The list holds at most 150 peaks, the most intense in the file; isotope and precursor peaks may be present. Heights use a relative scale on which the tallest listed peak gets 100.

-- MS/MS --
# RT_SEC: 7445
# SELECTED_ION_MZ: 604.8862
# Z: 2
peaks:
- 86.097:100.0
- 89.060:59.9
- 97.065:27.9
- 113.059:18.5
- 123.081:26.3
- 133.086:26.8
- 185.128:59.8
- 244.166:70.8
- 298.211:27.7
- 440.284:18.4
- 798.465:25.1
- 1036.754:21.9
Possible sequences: {"LALILNVIDPK": "very likely"}
Modified residues: none; Molecular formula: C57H101N13O15; Matched intensity: 62%; Observed mass: 1207.758 Da
Peak labels: y2 (244.166) | y7 (798.465) | b2 (185.128) | b3 (298.211) | internal-ILNV (440.284) | imm. L/I (86.097)

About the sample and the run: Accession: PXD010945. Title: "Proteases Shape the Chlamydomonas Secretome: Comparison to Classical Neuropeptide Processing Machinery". Taxonomy: Chlamydomonas reinhardtii. Conditions of this sample: material: soluble secretome of mating gametes; extract: SDS-PAGE gel slice, tryptic digest. The peptides result from digestion with trypsin. The peptides were measured on Orbitrap Fusion.